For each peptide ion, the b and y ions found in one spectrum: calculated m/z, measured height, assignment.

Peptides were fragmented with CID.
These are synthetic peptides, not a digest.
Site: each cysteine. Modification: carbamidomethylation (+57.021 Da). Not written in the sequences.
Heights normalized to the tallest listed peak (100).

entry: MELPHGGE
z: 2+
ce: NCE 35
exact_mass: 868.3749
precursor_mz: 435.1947
ms2:
  - mass: 148.060
    y: 2
    annotation: "y1"
  - mass: 205.082
    y: 5
    annotation: "y2"
  - mass: 261.090
    y: 63
    annotation: "b2"
  - mass: 262.103
    y: 9
    annotation: "y3"
  - mass: 305.153
    y: 4
    annotation: "y6 2+"
  - mass: 333.157
    y: 7
    annotation: "b6 2+"
  - mass: 361.668
    y: 5
    annotation: "b7 2+"
  - mass: 369.674
    y: 21
    annotation: "y7 2+"
  - mass: 374.174
    y: 19
    annotation: "b3"
  - mass: 399.162
    y: 13
    annotation: "y4"
  - mass: 496.215
    y: 38
    annotation: "y5"
  - mass: 608.286
    y: 7
    annotation: "b5"
  - mass: 609.299
    y: 100
    annotation: "y6"
  - mass: 665.308
    y: 1
    annotation: "b6"
  - mass: 722.329
    y: 2
    annotation: "b7"
  - mass: 738.342
    y: 30
    annotation: "y7"

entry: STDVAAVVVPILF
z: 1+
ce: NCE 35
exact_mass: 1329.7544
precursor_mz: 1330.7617
ms2:
  - mass: 474.219
    y: 4
    annotation: "b5"
  - mass: 489.307
    y: 6
    annotation: "y4"
  - mass: 545.257
    y: 4
    annotation: "b6"
  - mass: 588.376
    y: 11
    annotation: "y5"
  - mass: 644.325
    y: 14
    annotation: "b7"
  - mass: 687.444
    y: 3
    annotation: "y6"
  - mass: 743.393
    y: 52
    annotation: "b8"
  - mass: 786.512
    y: 2
    annotation: "y7"
  - mass: 842.462
    y: 100
    annotation: "b9"
  - mass: 857.549
    y: 2
    annotation: "y8"
  - mass: 939.515
    y: 3
    annotation: "b10"
  - mass: 1052.599
    y: 24
    annotation: "b11"
  - mass: 1165.683
    y: 76
    annotation: "b12"

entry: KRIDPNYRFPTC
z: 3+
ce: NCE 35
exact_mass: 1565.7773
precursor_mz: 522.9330
ms2:
  - mass: 179.048
    y: 17
    annotation: "y1"
  - mass: 257.161
    y: 9
    annotation: "b4 2+"
  - mass: 280.096
    y: 3
    annotation: "y2"
  - mass: 362.709
    y: 2
    annotation: "b6 2+"
  - mass: 377.149
    y: 10
    annotation: "y3"
  - mass: 398.287
    y: 1
    annotation: "b3"
  - mass: 422.195
    y: 2
    annotation: "y6 2+"
  - mass: 444.240
    y: 4
    annotation: "b7 2+"
  - mass: 513.314
    y: 100
    annotation: "b4"
  - mass: 527.742
    y: 28
    annotation: "y8 2+"
  - mass: 595.825
    y: 20
    annotation: "b9 2+"
  - mass: 644.352
    y: 6
    annotation: "b10 2+"
  - mass: 680.318
    y: 11
    annotation: "y5"
  - mass: 694.875
    y: 43
    annotation: "b11 2+"
  - mass: 719.848
    y: 1
    annotation: "y11 2+"
  - mass: 724.410
    y: 1
    annotation: "b6"
  - mass: 843.382
    y: 12
    annotation: "y6"
  - mass: 957.425
    y: 5
    annotation: "y7"
  - mass: 1054.477
    y: 4
    annotation: "y8"

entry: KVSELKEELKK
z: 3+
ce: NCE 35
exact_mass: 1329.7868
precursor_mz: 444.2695
ms2:
  - mass: 147.113
    y: 7
    annotation: "y1"
  - mass: 315.203
    y: 7
    annotation: "b3"
  - mass: 323.692
    y: 2
    annotation: "y5 2+"
  - mass: 388.292
    y: 12
    annotation: "y3"
  - mass: 407.737
    y: 5
    annotation: "b7 2+"
  - mass: 444.245
    y: 5
    annotation: "b4"
  - mass: 517.334
    y: 7
    annotation: "y4"
  - mass: 552.319
    y: 50
    annotation: "y9 2+"
  - mass: 557.329
    y: 7
    annotation: "b5"
  - mass: 592.848
    y: 71
    annotation: "b10 2+"
  - mass: 601.853
    y: 100
    annotation: "y10 2+"
  - mass: 646.377
    y: 17
    annotation: "y5"
  - mass: 685.424
    y: 2
    annotation: "b6"
  - mass: 1056.594
    y: 2
    annotation: "b9"

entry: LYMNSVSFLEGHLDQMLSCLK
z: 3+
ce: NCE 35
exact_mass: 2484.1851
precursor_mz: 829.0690
ms2:
  - mass: 277.155
    y: 5
    annotation: "b2"
  - mass: 507.260
    y: 2
    annotation: "y4"
  - mass: 609.270
    y: 2
    annotation: "b5"
  - mass: 620.344
    y: 1
    annotation: "y5"
  - mass: 651.321
    y: 3
    annotation: "y11 2+"
  - mass: 708.339
    y: 2
    annotation: "b6"
  - mass: 715.842
    y: 2
    annotation: "y12 2+"
  - mass: 746.369
    y: 2
    annotation: "b13 2+"
  - mass: 751.384
    y: 2
    annotation: "y6"
  - mass: 772.384
    y: 4
    annotation: "y13 2+"
  - mass: 795.371
    y: 2
    annotation: "b7"
  - mass: 845.918
    y: 3
    annotation: "y14 2+"
  - mass: 879.443
    y: 1
    annotation: "y7"
  - mass: 889.434
    y: 30
    annotation: "y15 2+"
  - mass: 933.432
    y: 2
    annotation: "b16 2+"
  - mass: 938.968
    y: 16
    annotation: "y16 2+"
  - mass: 982.484
    y: 15
    annotation: "y17 2+"
  - mass: 994.470
    y: 2
    annotation: "y8"
  - mass: 1039.506
    y: 36
    annotation: "y18 2+"
  - mass: 1105.026
    y: 100
    annotation: "y19 2+"
  - mass: 1107.554
    y: 3
    annotation: "y9"
  - mass: 1186.558
    y: 10
    annotation: "y20 2+"
  - mass: 1301.634
    y: 1
    annotation: "y11"